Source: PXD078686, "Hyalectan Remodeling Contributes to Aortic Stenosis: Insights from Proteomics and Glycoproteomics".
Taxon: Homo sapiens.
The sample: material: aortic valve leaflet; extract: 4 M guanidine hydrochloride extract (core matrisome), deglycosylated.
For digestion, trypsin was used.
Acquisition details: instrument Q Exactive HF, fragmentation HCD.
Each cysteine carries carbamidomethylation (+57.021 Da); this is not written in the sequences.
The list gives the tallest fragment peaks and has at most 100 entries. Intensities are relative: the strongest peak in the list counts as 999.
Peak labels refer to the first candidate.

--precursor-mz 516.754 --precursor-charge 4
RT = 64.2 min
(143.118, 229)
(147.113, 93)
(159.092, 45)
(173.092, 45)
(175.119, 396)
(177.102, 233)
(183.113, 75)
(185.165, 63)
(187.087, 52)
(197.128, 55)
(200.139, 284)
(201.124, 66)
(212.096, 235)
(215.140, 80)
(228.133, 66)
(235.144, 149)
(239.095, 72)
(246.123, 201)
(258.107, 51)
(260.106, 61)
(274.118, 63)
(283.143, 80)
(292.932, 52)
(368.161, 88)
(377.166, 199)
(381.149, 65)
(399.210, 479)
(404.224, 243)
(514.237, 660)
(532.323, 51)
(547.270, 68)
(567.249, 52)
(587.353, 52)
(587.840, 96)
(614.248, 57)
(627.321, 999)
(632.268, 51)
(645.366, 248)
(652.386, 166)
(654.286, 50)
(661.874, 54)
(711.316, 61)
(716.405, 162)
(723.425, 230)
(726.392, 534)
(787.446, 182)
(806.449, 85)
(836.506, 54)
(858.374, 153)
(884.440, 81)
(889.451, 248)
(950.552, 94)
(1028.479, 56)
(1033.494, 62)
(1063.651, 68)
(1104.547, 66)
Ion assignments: 175.119 is y1 +R | 399.210 is y3 +SH | 514.237 is y4 +D | 627.321 is y5 +L | 726.392 is y6 +V | 889.451 is y7 +Y | 547.270 is y9^2 +GF | 858.374 is b8 | 1028.479 is b10 +LG | 368.161 is GFY internal | 381.149 is HQD internal
Best hit: GSSVHQDFLGFYVLDSHR, probability 99%
Calculated monoisotopic mass: 2062.9861 Da
Bonds covered: 9 of 17
Protein: Inter-alpha-trypsin inhibitor heavy chain H1 (ITIH1, P19827)
Location: 805-822
Stretches of unproven order: G1-F8, S16-H17
Another precursor seems to contribute: NLMQLNLAHNILR [z=3] - 228.133 is b2 | 652.386 is y5 | 723.425 is y6 | 836.506 is y7 | 950.552 is y8